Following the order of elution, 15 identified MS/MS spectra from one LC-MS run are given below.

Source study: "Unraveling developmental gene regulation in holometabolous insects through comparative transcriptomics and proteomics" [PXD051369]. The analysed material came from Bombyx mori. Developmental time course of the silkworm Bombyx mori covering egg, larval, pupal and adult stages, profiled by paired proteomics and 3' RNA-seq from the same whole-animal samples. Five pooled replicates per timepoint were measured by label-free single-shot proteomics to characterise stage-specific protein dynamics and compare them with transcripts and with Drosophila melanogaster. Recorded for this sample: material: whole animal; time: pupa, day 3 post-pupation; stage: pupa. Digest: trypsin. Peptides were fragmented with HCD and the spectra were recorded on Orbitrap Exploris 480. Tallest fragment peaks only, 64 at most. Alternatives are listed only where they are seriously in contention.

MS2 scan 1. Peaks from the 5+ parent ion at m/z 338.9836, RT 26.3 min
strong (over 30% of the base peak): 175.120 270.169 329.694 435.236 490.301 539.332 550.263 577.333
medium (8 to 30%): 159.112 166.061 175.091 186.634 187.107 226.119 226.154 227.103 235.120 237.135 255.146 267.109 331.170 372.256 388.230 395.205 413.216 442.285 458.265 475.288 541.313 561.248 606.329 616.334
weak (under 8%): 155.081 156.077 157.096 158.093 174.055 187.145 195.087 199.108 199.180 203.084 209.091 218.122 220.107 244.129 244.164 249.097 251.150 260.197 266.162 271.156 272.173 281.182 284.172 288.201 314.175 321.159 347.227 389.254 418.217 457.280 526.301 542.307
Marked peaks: 237.14 [b2], 266.16 [y2-H2O], 284.17 [y2], 314.18 [y5(2+)], 395.21 [y3-H2O], 413.22 [y3], 526.30 [y4]
Peptide call: VHLDKNQQTTIEHK
P(correct): 90%
Formula: C72H119N23O24; Theoretical neutral mass: 1689.8798 Da; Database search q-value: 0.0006

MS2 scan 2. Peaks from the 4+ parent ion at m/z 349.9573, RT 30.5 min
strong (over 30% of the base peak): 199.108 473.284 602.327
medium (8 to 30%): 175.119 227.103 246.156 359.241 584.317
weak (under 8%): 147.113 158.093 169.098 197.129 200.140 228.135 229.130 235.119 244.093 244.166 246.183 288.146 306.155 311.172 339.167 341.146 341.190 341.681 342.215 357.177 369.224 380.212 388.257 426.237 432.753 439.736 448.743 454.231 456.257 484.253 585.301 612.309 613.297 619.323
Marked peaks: 147.11 [y1], 235.12 [b2], 246.18 [y2], 288.15 [b3-H2O], 306.16 [b3], 380.21 [b7(2+)], 388.26 [y4], 432.75 [y8(2+)], 439.74 [b8-H2O(2+)], 448.74 [b8(2+)]
Peptide call: HPAVKPEHLAAVK
P(correct): 90%
Formula: C64H105N19O16; Theoretical neutral mass: 1395.7987 Da; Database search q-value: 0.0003

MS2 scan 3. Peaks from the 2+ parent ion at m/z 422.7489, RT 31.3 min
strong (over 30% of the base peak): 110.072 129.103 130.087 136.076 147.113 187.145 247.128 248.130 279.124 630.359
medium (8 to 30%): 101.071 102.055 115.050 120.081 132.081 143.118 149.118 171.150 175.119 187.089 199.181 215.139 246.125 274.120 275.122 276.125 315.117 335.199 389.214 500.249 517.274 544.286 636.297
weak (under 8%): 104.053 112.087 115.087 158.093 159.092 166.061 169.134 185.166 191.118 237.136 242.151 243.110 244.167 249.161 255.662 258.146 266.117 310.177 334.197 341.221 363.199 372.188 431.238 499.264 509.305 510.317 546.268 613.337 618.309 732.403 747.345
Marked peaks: 101.07 [Imm-Q], 129.10 [y1-H2O], 130.09 [y1-NH3], 147.11 [y1], 187.15 [a2], 215.14 [b2], 258.15 [y2-NH3], 372.19 [y3-NH3], 389.21 [y3], 499.26 [y4-H2O], 500.25 [y4-NH3], 517.27 [y4], 613.34 [y5-NH3], 630.36 [y5]
Peptide call: TLLQNQK
P(correct): 98%
Formula: C36H65N11O12; Theoretical neutral mass: 843.4814 Da; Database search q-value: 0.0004

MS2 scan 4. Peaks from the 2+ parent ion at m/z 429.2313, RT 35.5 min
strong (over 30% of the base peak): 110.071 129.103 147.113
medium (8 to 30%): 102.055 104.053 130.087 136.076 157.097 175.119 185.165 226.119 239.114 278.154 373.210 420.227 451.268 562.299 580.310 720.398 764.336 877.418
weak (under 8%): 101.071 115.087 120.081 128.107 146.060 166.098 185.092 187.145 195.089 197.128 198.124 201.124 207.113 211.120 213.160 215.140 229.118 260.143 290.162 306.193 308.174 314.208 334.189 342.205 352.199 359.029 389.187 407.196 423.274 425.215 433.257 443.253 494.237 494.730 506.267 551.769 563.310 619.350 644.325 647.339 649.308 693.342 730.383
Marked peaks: 102.06 [Imm-E], 104.05 [Imm-M], 110.07 [Imm-H], 129.10 [y1-H2O], 130.09 [y1-NH3], 147.11 [y1], 185.17 [int. LV-CO], 187.15 [int. TL-CO], 197.13 [int. TL-H2O], 201.12 [int. VE-CO], 211.12 [a2], 213.16 [int. LV], 215.14 [int. TL], 229.12 [int. VE], 239.11 [b2], 260.14 [y2-H2O], 278.15 [y2], 314.21 [int. TLV], 334.19 [b3-H2O], 342.21 [int. LVE], 352.20 [b3], 389.19 [y3-H2O], 407.20 [y3], 420.23 [parent-H2O(2+)], 423.27 [a4], 433.26 [b4-H2O], 443.25 [int. TLVE], 451.27 [b4], 506.27 [y4], 562.30 [b5-H2O], 580.31 [b5], 619.35 [y5], 693.34 [b6-H2O], 720.40 [y6]
Peptide call: HTLVEMK
P(correct): 99%
Formula: C37H64N10O11S; Theoretical neutral mass: 856.4477 Da; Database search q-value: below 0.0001
Probable second peptide in the scan: SPPQIDSHYSR (3+), giving 175.12 [y1], 185.09 [b2], 425.22 [y3], 649.31 [y5], 764.34 [y6], 877.42 [y7]

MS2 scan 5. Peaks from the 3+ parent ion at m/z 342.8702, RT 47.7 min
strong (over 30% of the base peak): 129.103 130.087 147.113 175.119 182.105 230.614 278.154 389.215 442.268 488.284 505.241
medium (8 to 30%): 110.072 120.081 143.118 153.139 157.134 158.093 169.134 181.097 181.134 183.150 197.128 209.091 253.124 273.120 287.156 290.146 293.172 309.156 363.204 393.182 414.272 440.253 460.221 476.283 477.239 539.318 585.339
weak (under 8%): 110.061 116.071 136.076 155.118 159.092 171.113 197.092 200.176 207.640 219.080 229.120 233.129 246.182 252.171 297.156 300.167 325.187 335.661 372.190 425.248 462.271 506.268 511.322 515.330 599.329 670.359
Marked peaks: 158.09 [y1-NH3], 175.12 [y1], 200.18 [a2], 273.12 [y2-NH3], 290.15 [y2], 293.17 [y5(2+)], 325.19 [b3-H2O], 372.19 [y3-NH3], 389.22 [y3], 414.27 [a4], 442.27 [b4], 488.28 [y4], 511.32 [a5], 539.32 [b5], 585.34 [y5]
Peptide call: KVDVPVVDR
P(correct): 99%
Formula: C45H79N13O14; Theoretical neutral mass: 1025.5869 Da; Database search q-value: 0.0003

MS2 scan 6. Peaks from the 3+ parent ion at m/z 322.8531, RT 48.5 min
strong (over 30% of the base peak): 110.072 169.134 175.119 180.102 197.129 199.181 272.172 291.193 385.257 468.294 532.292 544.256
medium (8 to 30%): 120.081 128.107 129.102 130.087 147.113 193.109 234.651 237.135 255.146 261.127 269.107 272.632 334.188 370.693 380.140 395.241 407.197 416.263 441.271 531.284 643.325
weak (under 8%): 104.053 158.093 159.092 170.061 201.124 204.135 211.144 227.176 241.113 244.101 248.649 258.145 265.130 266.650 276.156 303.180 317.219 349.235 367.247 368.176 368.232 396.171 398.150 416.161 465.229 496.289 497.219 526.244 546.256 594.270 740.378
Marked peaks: 104.05 [Imm-M], 110.07 [Imm-H], 129.10 [y1-H2O], 130.09 [y1-NH3], 147.11 [y1], 199.18 [a2], 227.18 [b2], 258.15 [y2-H2O], 272.63 [y4(2+)], 276.16 [y2], 334.19 [int. PVH], 368.18 [int. VHM], 370.69 [y6(2+)], 380.14 [int. HME-H2O], 398.15 [int. HME], 407.20 [y3], 465.23 [int. PVHM], 497.22 [int. VHME], 526.24 [y4-H2O], 544.26 [y4], 594.27 [int. PVHME], 643.33 [y5], 740.38 [y6]
Peptide call: LLPVHMEK
P(correct): 99%
Formula: C44H75N11O11S; Theoretical neutral mass: 965.5368 Da; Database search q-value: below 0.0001

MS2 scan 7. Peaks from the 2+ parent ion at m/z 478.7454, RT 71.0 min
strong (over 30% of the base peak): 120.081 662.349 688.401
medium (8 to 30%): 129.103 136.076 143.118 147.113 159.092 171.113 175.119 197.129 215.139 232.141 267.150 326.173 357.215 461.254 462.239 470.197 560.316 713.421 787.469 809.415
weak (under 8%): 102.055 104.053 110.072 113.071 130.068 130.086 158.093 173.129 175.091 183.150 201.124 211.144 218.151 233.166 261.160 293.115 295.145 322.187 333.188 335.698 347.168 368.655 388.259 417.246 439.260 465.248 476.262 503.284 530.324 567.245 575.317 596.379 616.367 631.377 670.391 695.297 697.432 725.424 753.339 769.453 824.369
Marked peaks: 102.06 [Imm-E], 120.08 [Imm-F], 158.09 [y1-NH3], 175.12 [y1], 267.15 [a2], 295.15 [b2], 333.19 [y3], 575.32 [y5], 662.35 [y6], 809.42 [y7]
Peptide call: FFSLEASR
P(correct): 99%
Formula: C44H65N11O13; Theoretical neutral mass: 955.4763 Da; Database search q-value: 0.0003
Probable second peptide in the scan: GLVGTIIER (2+), giving 171.11 [b2], 417.25 [y3], 631.38 [y5], 688.40 [y6], 787.47 [y7]

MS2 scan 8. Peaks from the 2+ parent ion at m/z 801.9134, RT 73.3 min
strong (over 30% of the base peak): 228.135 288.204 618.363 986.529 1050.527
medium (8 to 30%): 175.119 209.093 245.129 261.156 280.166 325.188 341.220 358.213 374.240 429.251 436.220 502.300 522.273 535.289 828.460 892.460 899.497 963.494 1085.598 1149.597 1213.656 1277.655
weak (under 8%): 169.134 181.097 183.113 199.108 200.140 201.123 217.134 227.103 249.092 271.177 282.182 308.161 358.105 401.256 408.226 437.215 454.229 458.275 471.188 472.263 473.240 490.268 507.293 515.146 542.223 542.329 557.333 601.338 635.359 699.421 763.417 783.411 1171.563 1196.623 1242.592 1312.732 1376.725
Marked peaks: 175.12 [y1], 199.11 [a2], 209.09 [b2-H2O], 227.10 [b2], 308.16 [b3-H2O], 325.19 [int. PVQ], 436.22 [b4-H2O], 454.23 [b4], 458.28 [y4-CH4SO], 522.27 [y4], 535.29 [b5-H2O], 635.36 [y5], 699.42 [y6-CH4SO], 763.42 [y6], 828.46 [y7-CH4SO], 892.46 [y7], 899.50 [y8-CH4SO], 963.49 [y8], 986.53 [y9-CH4SO], 1050.53 [y9], 1085.60 [y10-CH4SO], 1149.60 [y10], 1213.66 [y11-CH4SO], 1277.66 [y11], 1312.73 [y12-CH4SO], 1376.73 [y12]
Peptide call: EPVQVSAEQLSLM[Oxidation]R
P(correct): 99%
Formula: C67H115N19O24S; Theoretical neutral mass: 1601.8083 Da; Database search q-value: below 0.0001

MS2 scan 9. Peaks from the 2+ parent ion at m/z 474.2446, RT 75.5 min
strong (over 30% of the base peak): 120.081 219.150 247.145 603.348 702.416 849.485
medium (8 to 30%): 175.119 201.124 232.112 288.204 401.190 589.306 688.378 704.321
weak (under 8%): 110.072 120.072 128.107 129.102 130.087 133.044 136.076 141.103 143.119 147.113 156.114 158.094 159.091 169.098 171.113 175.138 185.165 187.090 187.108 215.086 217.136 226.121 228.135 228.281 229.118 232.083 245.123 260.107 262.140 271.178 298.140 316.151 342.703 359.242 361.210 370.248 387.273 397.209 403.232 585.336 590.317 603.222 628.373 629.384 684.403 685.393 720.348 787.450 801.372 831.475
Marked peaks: 133.04 [a1], 158.09 [y1-NH3], 159.09 [Imm-W], 175.12 [y1], 232.11 [a2], 260.11 [b2], 271.18 [y2-NH3], 288.20 [y2], 403.23 [y3], 589.31 [y4], 688.38 [y5], 787.45 [y6]
Peptide call: C[Carbamidomethyl]VVWDLR
P(correct): 99%
Formula: C42H66N12O11S; Theoretical neutral mass: 946.4695 Da; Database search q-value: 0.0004
Probable second peptide in the scan: VFVESVLR (2+), giving 247.15 [b2], 387.27 [y3], 603.35 [y5], 702.42 [y6], 849.49 [y7]

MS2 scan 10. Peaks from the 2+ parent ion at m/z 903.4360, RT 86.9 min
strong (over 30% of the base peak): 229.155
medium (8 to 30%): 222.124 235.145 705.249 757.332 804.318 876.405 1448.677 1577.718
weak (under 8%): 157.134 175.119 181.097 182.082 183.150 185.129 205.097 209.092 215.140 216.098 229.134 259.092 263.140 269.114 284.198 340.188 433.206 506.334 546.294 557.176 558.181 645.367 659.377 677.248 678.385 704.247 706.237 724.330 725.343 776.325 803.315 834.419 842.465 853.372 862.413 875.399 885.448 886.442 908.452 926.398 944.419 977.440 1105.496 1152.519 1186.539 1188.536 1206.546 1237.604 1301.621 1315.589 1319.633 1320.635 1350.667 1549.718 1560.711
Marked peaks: 215.14 [int. TL], 229.16 [y2], 235.15 [a2], 259.09 [int. EE], 263.14 [b2], 340.19 [y3-H2O], 834.42 [a7], 862.41 [b7], 977.44 [b8], 1105.50 [b9], 1188.54 [b10-H2O], 1206.55 [b10], 1301.62 [b11-H2O], 1319.63 [b11], 1320.64 [b11 M+1], 1448.68 [b12], 1549.72 [a13], 1577.72 [b13]
Peptide call: VYYGIEHDQTLEEPL
P(correct): 99%
Formula: C82H120N18O28; Theoretical neutral mass: 1804.8519 Da; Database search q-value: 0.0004

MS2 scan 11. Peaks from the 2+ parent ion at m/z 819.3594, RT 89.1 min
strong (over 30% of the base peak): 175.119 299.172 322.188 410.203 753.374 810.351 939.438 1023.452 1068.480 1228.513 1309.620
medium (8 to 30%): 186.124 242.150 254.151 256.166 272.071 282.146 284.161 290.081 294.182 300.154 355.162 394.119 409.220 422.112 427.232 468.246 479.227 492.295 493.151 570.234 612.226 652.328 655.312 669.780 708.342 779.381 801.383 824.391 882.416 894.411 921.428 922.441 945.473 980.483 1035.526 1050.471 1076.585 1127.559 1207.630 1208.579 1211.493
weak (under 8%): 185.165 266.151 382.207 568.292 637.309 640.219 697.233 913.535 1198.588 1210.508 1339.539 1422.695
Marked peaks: 175.12 [y1], 242.15 [int. LQ], 254.15 [a3], 272.07 [int. C[Carbamidomethyl]E-H2O], 282.15 [b3], 290.08 [int. C[Carbamidomethyl]E], 299.17 [int. GLQ], 322.19 [y2], 382.21 [a4], 410.20 [b4], 492.30 [y4], 570.23 [b5], 652.33 [y5], 669.78 [y11-H2O(2+)], 753.37 [y6], 810.35 [parent-H2O(2+)], 882.42 [y7], 921.43 [y8-H2O], 939.44 [y8], 1050.47 [y9-H2O], 1068.48 [y9], 1210.51 [y10-H2O], 1211.49 [y10-NH3], 1228.51 [y10], 1339.54 [y11-NH3]
Peptide call: [Gln->pyro-Glu]-QGLQC[Carbamidomethyl]EGETC[Carbamidomethyl]GLFR
P(correct): 99%
Formula: C67H104N20O24S2; Theoretical neutral mass: 1636.6974 Da; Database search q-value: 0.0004

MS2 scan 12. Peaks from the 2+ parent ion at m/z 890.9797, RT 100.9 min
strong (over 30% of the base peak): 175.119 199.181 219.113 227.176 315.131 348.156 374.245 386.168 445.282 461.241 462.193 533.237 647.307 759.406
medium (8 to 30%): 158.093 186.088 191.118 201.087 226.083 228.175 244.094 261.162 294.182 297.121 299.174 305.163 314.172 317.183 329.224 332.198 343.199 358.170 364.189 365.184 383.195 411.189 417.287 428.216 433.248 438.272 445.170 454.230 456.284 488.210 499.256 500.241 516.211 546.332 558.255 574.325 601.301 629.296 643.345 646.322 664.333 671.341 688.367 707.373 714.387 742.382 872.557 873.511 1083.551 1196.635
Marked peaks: 294.18 [y2], 343.20 [b3], 454.23 [b4-H2O], 707.37 [y6], 1083.55 [y9], 1196.64 [y10]
Peptide call: VKDEILNYVLQGDFK
P(correct): 90%
Formula: C82H129N19O25; Theoretical neutral mass: 1779.9407 Da; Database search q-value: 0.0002

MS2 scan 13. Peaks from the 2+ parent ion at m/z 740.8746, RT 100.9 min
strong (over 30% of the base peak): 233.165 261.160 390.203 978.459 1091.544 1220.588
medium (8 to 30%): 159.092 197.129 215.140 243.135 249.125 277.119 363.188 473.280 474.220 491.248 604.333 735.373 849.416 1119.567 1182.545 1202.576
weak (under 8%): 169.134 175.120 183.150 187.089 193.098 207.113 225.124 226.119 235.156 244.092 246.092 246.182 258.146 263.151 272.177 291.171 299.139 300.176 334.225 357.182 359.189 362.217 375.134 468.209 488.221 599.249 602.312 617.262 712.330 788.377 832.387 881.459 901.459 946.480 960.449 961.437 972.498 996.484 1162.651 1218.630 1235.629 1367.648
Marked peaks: 215.14 [int. EI-CO], 225.12 [int. EI-H2O], 233.17 [a2], 243.14 [int. EI], 244.09 [int. EN], 246.09 [int. NM], 249.13 [int. FE-CO], 258.15 [y2-H2O], 261.16 [b2], 277.12 [int. FE], 359.19 [y6-H2O(2+)], 363.19 [y3], 375.13 [int. ENM], 390.20 [b3], 474.22 [y4-NH3], 488.22 [int. IENM], 491.25 [y4], 604.33 [y5], 735.37 [y6], 832.39 [y7-NH3], 849.42 [y7], 960.45 [y8-H2O], 961.44 [y8-NH3], 972.50 [b8-H2O], 978.46 [y8], 1091.54 [y9], 1202.58 [y10-H2O], 1220.59 [y10], 1367.65 [y11]
Peptide call: LFEIENMLQSEK
P(correct): 99%
Formula: C65H105N15O22S; Theoretical neutral mass: 1479.7279 Da; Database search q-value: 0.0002

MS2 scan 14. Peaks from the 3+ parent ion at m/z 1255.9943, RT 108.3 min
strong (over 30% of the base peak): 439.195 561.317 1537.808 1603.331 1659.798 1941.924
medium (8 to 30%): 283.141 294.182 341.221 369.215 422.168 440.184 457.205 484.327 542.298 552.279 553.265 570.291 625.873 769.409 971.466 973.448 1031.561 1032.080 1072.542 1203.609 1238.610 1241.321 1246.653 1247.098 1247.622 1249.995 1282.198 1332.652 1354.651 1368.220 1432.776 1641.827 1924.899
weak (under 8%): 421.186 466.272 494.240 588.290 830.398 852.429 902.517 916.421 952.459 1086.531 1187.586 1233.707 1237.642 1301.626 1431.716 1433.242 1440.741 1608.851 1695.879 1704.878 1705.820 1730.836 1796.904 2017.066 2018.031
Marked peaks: 283.14 [int. PAN], 484.33 [b4], 561.32 [y4], 625.87 [b11(2+)], 902.52 [y7], 1031.56 [y8], 1203.61 [y10], 1233.71 [b11-NH3], 1250.00 [parent-H2O(3+)], 1282.20 [b23(2+)], 1332.65 [y11], 1368.22 [b25(2+)], 1431.72 [y12], 1603.33 [b29(2+)], 1641.83 [y29(2+)]
Peptide call: ITLRPANQTVRPGQSLTVEC[Carbamidomethyl]LVEGDEILDVTWR
P(correct): 90%
Formula: C163H269N47O53S; Theoretical neutral mass: 3764.9520 Da; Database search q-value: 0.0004

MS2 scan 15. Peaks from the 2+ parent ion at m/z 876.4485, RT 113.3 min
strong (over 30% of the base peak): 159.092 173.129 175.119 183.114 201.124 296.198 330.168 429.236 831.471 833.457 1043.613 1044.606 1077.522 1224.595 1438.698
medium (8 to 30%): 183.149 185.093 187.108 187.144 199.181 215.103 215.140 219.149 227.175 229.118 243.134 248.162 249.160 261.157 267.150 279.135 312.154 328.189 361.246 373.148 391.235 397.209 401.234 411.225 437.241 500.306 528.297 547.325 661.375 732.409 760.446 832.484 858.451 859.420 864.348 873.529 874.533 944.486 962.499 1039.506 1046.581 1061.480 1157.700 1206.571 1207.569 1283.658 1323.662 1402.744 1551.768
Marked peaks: 159.09 [Imm-W], 173.13 [a2], 183.11 [b2-H2O], 187.11 [int. DV-CO], 187.14 [int. TL-CO], 201.12 [b2], 215.10 [int. DV], 215.14 [int. TL], 229.12 [int. LD], 248.16 [y2], 296.20 [b3-H2O], 328.19 [int. LDV], 330.17 [int. TLD], 361.25 [y3], 411.23 [b4-H2O], 429.24 [b4], 547.33 [y4], 661.38 [y5], 732.41 [y6], 833.46 [y7], 944.49 [y8-H2O], 962.50 [y8], 1077.52 [y9], 1207.57 [y10-NH3], 1224.60 [y10], 1323.66 [y11], 1438.70 [y12], 1551.77 [y13]
Peptide call: VTLDVFDETANWLTK
P(correct): 99%
Formula: C80H122N18O26; Theoretical neutral mass: 1750.8778 Da; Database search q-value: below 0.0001